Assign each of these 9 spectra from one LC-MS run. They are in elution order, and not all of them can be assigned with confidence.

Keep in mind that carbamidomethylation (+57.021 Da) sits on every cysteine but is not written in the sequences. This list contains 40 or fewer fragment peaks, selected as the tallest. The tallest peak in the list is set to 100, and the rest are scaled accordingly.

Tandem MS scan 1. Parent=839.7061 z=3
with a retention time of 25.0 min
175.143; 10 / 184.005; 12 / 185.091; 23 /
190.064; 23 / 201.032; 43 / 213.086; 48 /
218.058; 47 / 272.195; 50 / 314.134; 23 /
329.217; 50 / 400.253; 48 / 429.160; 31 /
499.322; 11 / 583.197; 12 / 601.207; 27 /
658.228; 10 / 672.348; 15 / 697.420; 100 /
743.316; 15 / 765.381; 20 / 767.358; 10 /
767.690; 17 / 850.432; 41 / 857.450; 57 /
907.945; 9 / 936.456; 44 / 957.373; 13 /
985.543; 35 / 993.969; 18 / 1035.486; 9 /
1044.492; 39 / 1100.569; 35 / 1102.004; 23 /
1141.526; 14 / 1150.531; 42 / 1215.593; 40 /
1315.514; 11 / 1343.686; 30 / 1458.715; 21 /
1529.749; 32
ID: not identified

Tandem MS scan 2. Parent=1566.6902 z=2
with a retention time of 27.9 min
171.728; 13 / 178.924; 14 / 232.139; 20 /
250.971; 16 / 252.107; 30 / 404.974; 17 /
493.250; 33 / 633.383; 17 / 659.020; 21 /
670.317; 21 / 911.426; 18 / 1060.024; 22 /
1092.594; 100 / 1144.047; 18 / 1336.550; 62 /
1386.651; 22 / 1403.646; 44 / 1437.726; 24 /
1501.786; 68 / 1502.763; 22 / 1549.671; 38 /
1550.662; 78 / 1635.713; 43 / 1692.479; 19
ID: NHQLHCQAGAGIVASSDEESEMQEVYNK selected as M+1
Confidence in the match: 0.60
Next best: none
Identified fragments: y_7 (911.426) | b_2 +NH (252.107) | b_4 +QL (493.250) | b_13 (1386.651)

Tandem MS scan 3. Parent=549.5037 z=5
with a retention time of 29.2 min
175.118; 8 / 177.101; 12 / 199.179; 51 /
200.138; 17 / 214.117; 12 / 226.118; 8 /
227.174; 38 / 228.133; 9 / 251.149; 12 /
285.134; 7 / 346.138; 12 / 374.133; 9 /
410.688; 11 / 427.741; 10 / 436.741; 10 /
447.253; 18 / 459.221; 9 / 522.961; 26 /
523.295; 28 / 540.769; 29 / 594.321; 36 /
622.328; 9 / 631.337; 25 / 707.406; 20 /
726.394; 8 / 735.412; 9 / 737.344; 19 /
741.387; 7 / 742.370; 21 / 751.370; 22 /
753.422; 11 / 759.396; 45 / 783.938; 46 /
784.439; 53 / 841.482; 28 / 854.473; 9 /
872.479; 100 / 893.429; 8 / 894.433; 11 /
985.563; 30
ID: HITVNGEVVNIPSYHLKPGDKVAVR selected as M+1
Confidence in the match: 0.90
Next best: none
Source protein: Small ribosomal subunit protein uS4 (rpsD, A5FN16)
Identified fragments: y_1 +R (175.118) | y_8 (841.482) | y_13^2+ (735.412) | y_14^2+ +P (783.938) | y_14^3+ (522.961) | b_2 +HI (251.149) | b_6 (622.328) | b_7 +E (751.370) | y_14^3+ M+1 (523.295) | y_14^2+ M+1 (784.439)

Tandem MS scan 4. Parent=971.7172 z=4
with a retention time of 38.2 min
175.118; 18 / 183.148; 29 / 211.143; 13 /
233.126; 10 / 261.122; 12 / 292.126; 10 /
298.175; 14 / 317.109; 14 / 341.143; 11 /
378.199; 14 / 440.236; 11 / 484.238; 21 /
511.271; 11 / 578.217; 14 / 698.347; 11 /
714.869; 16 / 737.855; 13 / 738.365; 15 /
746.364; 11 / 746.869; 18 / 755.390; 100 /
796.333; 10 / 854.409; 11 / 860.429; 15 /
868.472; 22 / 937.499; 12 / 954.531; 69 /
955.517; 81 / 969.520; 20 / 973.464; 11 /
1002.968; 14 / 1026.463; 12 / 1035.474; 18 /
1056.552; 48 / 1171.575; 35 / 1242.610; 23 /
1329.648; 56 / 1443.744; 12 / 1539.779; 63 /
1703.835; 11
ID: [Acetyl]-KFM[Oxidation]AEMKPNSVAVFNSNDIYPISADSTLPFAQHR
Confidence in the match: 0.20
Next best: [Acetyl]-KFMAEM[Oxidation]KPNSVAVFNSNDIYPISADSTLPFAQHR (confidence 0.20)
Same sequence; the site is what is uncertain.
Identified fragments (best match): y_1 +R (175.118) | y_3 +QH (440.236) | y_4 +A (511.271) | y_6 +PF (755.390) | y_6^2+ (378.199) | y_7 +L (868.472) | y_8 +T (969.520) | y_9 +S (1056.552) | y_10 +D (1171.575) | y_11 +A (1242.610) | y_12 +S (1329.648) | y_14 +PI (1539.779) | b_6 (796.333) | b_13^2+ (746.364) | y_6-17 (738.365) | b_7-64 (860.429) | b_13-17^2+ (737.855) | b_18-17^2+ (1026.463) | int PI-28 (183.148) | int PI (211.143) | int YP-28 (233.126) | int YP (261.122) | int PIS (298.175) | int SND (317.109) | int PISAD (484.238) | b_13^2+ M+1 (746.869)

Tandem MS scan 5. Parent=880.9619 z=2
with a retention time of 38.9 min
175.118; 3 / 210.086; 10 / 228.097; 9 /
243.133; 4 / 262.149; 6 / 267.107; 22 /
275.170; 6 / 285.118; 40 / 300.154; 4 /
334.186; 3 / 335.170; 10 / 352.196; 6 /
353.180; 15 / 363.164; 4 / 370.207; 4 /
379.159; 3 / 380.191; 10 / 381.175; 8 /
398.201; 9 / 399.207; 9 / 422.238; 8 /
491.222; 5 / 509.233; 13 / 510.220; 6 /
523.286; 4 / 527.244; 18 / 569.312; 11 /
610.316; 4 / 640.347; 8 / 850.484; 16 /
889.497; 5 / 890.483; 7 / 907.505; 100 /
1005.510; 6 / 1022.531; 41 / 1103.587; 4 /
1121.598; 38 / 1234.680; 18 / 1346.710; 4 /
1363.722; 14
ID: [Acetyl]-ANGLEIVDGPLAGLHSR
Confidence in the match: 0.55
Next best: none
Identified fragments: y_1 +R (175.118) | y_2 +S (262.149) | y_3 +H (399.207) | y_5 +GL (569.312) | y_6 +A (640.347) | y_8 +PL (850.484) | y_9 +G (907.505) | y_10 +D (1022.531) | y_12 +IV (1234.680) | y_13 +E (1363.722) | b_2 +[Acetyl]-AN (228.097) | b_3 +G (285.118) | b_4 +L (398.201) | b_5 +E (527.244) | y_9-18 (889.497) | y_9-17 (890.483) | y_10-17 (1005.510) | y_13-17 (1346.710) | b_2-18 (210.086) | b_3-18 (267.107) | b_4-18 (380.191) | b_4-17 (381.175) | b_5-18 (509.233) | b_5-17 (510.220) | a_4 (370.207) | int LE (243.133) | int GLE (300.154)

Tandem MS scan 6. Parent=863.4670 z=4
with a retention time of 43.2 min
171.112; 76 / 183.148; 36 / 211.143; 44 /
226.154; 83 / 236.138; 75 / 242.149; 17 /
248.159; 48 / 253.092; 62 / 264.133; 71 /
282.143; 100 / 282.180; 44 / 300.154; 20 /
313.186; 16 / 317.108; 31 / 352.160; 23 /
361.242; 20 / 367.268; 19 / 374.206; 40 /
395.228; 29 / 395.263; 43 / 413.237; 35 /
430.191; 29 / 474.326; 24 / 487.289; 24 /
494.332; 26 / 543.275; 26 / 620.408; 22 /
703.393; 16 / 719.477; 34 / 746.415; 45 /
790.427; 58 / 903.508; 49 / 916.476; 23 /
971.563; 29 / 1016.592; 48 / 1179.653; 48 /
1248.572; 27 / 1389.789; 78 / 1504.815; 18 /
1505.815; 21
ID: [Acetyl]-EKIQAFM[Oxidation]ANPKPLAIVHDPLYIISNDLLTK
Confidence in the match: 0.30
Next best: EK[Acetyl]IQAFM[Oxidation]ANPKPLAIVHDPLYIISNDLLTK (confidence 0.10)
Same sequence; the site is what is uncertain.
Identified fragments (best match): y_2 +TK (248.159) | y_3 +L (361.242) | y_4 +L (474.326) | y_6 +ND (703.393) | y_7 +S (790.427) | y_8 +I (903.508) | y_9 +I (1016.592) | y_10 +Y (1179.653) | y_12 +PL (1389.789) | y_13 +D (1504.815) | b_2 +[Acetyl]-EK (300.154) | b_3 +I (413.237) | b_2-18 (282.143) | b_3-18 (395.228) | int PLA (282.180) | int IQA (313.186) | int SND (317.108) | int VHD (352.160) | int PLY (374.206) | int PLAI (395.263) | int ISND (430.191) | int PLYI (487.289) | int PLAIV (494.332) | int PKPLAI (620.408) | y_13 M+1 (1505.815)

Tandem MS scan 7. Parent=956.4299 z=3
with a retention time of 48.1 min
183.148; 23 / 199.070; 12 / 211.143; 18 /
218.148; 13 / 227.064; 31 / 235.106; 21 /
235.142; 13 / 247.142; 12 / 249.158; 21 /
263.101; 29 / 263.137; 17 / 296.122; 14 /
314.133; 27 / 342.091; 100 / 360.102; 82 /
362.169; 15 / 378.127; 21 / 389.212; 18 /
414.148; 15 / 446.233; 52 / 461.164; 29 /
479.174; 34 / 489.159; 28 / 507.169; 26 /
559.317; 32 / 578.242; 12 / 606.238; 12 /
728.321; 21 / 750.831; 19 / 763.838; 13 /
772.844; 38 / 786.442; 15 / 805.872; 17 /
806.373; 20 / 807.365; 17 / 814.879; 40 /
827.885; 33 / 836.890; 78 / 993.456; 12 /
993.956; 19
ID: EDDFVYLPTDPLASTSYENILGGNAK with a calcium ion in place of two protons (+37.947 Da); the site is not settled
Confidence in the match: 0.40
Next best: none
Identified fragments: y_2 +AK (218.148) | y_4 +GN (389.212) | y_5 +G (446.233) | y_6 +L (559.317) | y_8 +NI (786.442) | y_19^2+ (993.456) | b_3 +EDD (360.102) | b_4 +F (507.169) | b_5 +V (606.238) | b_2-18 (227.064) | b_3-18 (342.091) | b_4-18 (489.159) | a_4 (479.174) | a_5 (578.242) | int DFV (362.169) | int DDF (378.127) | y_19^2+ M+1 (993.956)

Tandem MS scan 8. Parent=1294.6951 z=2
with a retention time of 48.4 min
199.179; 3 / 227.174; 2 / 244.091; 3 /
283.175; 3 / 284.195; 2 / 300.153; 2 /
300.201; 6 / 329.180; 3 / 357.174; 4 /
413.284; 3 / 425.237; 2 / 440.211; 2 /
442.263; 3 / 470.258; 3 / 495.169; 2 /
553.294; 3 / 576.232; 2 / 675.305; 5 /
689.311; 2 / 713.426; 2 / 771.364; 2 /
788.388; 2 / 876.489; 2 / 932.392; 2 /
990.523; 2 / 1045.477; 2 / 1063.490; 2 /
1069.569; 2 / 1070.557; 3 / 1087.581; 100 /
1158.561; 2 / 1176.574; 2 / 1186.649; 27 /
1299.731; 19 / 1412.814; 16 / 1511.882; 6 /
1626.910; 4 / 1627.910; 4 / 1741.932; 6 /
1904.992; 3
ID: IIGEGLTYDDVLLVPNYSNVLPR[Dimethyl]
Confidence in the match: 0.85
Next best: none
Source protein: Inosine-5'-monophosphate dehydrogenase (guaB, A5FHS6)
Identified fragments: y_2 +PR[Dimethyl] (300.201) | y_3 +L (413.284) | y_6 +SNV (713.426) | y_7 +Y (876.489) | y_8 +N (990.523) | y_9 +P (1087.581) | y_10 +V (1186.649) | y_11 +L (1299.731) | y_12 +L (1412.814) | y_13 +V (1511.882) | y_14 +D (1626.910) | y_15 +D (1741.932) | y_16 +Y (1904.992) | b_2 +II (227.174) | b_3 +G (284.195) | b_5 +EG (470.258) | b_11 (1176.574) | y_2-17 (283.175) | y_9-18 (1069.569) | y_9-17 (1070.557) | b_11-18 (1158.561) | a_2 (199.179) | a_5 (442.263) | int GEG (244.091) | int IGE (300.153) | int IGEG (357.174) | int TYDD (495.169) | int PNYSNV (675.305) | y_14 M+1 (1627.910)

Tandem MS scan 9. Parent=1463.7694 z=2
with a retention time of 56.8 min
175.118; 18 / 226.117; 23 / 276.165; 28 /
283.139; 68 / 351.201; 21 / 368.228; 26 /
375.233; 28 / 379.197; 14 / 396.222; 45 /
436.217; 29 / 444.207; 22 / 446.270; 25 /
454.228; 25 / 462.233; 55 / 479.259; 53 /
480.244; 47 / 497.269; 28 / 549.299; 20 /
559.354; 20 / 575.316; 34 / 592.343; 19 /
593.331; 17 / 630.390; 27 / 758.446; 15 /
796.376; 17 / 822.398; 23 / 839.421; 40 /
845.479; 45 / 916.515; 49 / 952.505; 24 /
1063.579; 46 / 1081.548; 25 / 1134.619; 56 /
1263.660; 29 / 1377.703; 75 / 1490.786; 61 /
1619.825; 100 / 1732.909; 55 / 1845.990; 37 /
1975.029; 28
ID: [Delta:H(2)C(2)]-QAGLTLNDIELIELNEAFASQALAVTR
Confidence in the match: 0.90
Next best: none
Source protein: acetyl-CoA C-acyltransferase (Fjoh_4755, A5FAL9)
Identified fragments: y_1 +R (175.118) | y_2 +T (276.165) | y_3 +V (375.233) | y_4 +A (446.270) | y_5 +L (559.354) | y_6 +A (630.390) | y_7 +Q (758.446) | y_8 +S (845.479) | y_9 +A (916.515) | y_10 +F (1063.579) | y_11 +A (1134.619) | y_12 +E (1263.660) | y_13 +N (1377.703) | y_14 +L (1490.786) | y_15 +E (1619.825) | y_16 +I (1732.909) | y_17 +L (1845.990) | y_18 +E (1975.029) | b_2 +[Delta:H(2)C(2)]-QA (226.117) | b_3 +G (283.139) | b_4 +L (396.222) | b_5 +T (497.269) | b_8 +LND (839.421) | b_9 +I (952.505) | b_10 +E (1081.548) | b_4-17 (379.197) | b_5-18 (479.259) | b_5-17 (480.244) | b_6-18 (592.343) | b_6-17 (593.331) | b_8-17 (822.398) | a_4 (368.228) | int TLND (444.207)

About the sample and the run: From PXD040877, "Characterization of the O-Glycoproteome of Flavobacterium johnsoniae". This one is from Flavobacterium johnsoniae UW101. Recorded for this sample: strain: UW101; material: soluble fraction; extract: SDS-PAGE gel bands, trypsin digest. The protease used was trypsin. The mass spectrometer was Orbitrap Fusion Lumos.